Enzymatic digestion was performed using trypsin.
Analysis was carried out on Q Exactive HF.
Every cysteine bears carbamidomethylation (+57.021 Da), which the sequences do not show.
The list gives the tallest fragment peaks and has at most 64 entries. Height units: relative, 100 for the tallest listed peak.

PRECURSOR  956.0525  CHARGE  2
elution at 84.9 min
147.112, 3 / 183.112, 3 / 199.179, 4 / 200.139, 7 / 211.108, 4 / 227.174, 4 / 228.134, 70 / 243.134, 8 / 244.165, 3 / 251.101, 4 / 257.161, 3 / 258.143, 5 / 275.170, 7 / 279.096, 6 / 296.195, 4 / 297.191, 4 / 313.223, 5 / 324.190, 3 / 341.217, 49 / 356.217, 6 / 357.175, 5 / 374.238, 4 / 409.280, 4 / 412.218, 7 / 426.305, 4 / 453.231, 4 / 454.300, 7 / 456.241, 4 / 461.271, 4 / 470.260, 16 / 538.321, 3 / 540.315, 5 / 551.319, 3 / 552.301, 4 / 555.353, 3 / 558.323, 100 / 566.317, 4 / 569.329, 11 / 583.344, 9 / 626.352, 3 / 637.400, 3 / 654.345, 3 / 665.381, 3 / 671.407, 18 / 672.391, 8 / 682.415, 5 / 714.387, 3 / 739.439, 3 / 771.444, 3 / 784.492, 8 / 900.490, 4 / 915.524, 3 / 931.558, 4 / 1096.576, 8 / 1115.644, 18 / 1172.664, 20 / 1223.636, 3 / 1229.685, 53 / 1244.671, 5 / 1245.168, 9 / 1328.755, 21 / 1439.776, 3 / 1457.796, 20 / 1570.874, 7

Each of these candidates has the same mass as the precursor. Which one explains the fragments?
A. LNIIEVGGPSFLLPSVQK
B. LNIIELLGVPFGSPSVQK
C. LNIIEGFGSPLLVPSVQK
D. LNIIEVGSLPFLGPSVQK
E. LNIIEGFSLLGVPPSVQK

A. Matched b and y ions stand at 20 for A, 12 for B, 12 for C, 16 for D and 12 for E.

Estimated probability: 0.99
Identified fragments:
* 147.112 = y1
* 275.170 = y2
* 374.238 = y3
* 461.271 = y4
* 558.323 = y5
* 671.407 = y6
* 784.492 = y7
* 931.558 = y8
* 1115.644 = y10
* 1172.664 = y11
* 1229.685 = y12
* 1328.755 = y13
* 1457.796 = y14
* 1570.874 = y15
* 228.134 = b2
* 341.217 = b3
* 454.300 = b4
* 583.344 = b5
* 682.415 = b6
* 739.439 = b7
* 257.161 = y2-H2O
* 258.143 = y2-NH3
* 540.315 = y5-H2O
* 1439.776 = y14-H2O
* 211.108 = b2-NH3
* 324.190 = b3-NH3
* 566.317 = b5-NH3
* 665.381 = b6-NH3
* 200.139 = a2
* 313.223 = a3
* 426.305 = a4
* 199.179 = II-CO internal
* 227.174 = II internal
* 243.134 = IE internal
* 356.217 = IIE internal
* 412.218 = PSVQ internal
* 470.260 = NIIE internal